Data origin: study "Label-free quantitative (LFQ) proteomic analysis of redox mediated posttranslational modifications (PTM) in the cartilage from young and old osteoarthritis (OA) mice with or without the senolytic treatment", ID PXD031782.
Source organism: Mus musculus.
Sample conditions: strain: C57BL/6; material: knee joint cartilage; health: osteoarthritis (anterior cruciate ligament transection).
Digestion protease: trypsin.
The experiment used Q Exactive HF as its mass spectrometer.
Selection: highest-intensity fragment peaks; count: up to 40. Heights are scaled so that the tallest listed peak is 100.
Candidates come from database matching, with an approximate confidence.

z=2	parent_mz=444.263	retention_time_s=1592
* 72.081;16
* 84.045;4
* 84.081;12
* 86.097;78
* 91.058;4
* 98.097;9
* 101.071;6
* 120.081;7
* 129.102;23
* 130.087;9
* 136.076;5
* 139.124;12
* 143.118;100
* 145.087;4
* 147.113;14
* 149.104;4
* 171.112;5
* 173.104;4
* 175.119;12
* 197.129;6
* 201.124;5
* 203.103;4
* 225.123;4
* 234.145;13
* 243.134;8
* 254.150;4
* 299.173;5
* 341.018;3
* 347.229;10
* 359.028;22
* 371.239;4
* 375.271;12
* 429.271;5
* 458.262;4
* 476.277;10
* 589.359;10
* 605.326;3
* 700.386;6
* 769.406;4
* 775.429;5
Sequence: (+57.02)-LQLELSK, 90%
Mods: carbamidomethylation on the N-terminus
Elemental formula: C39H70N10O13
Calculated monoisotopic mass: 886.5124 Da
Explained intensity: 69%
Bonds covered: 6 of 6
Protein match: Prelamin-A/C (Lmna, P48678)
Protein positions: 102-108
Observed mass: 886.511 Da
Order taken from the database: none
Assigned peaks: 84.045 imm. E-H2O, 84.081 imm. K-NH3, 86.097 imm. L/I, 101.071 imm. Q, 129.102 y1-H2O, 130.087 y1-NH3, 143.118 a1, 147.113 y1, 171.112 b1, 201.124 int. LS, 225.123 int. LE-H2O, 234.145 y2, 243.134 int. LE, 299.173 b2, 347.229 y3, 458.262 y4-H2O, 476.277 y4, 589.359 y5, 700.386 y6-NH3